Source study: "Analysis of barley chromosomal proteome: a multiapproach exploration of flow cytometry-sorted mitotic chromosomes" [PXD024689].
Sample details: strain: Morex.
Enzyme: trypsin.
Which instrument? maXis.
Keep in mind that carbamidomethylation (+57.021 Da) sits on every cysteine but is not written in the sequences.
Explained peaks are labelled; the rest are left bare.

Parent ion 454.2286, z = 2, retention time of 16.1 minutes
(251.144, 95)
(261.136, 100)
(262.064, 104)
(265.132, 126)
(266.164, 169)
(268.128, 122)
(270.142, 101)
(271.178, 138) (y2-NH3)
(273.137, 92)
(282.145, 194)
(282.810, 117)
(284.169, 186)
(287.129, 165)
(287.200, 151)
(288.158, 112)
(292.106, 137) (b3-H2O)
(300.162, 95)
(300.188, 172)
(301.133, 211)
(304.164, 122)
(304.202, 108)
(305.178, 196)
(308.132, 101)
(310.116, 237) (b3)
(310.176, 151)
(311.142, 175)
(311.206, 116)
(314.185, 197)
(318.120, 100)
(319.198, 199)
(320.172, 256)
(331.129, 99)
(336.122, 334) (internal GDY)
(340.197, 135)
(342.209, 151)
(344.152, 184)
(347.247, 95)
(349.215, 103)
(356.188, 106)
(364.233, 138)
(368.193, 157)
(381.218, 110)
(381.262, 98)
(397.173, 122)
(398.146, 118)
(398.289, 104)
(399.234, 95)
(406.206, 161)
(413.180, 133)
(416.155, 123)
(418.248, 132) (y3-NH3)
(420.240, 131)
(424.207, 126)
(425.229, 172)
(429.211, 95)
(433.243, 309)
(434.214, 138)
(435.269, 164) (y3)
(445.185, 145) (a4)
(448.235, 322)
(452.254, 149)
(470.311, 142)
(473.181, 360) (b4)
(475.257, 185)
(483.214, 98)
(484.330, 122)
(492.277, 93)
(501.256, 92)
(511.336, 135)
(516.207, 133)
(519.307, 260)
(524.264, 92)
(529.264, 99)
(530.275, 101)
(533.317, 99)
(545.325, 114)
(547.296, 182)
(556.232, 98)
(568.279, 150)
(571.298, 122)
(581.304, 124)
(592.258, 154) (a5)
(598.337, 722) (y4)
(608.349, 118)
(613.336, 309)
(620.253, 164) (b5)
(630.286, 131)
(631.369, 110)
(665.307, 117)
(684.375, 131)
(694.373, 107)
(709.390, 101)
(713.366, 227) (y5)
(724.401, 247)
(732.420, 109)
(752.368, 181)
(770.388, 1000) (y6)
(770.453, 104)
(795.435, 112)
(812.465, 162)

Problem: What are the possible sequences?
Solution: HGDYFLR
Assignment confidence: confident, 98%
Close rivals: n/a

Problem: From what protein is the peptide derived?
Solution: Eukaryotic translation initiation factor 3 subunit L (LOC123443248, A0A8I7B532), residues 498 to 504.

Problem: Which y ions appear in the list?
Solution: y3, y4, y5 and y6.

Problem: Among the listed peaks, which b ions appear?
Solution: b3, b4 and b5.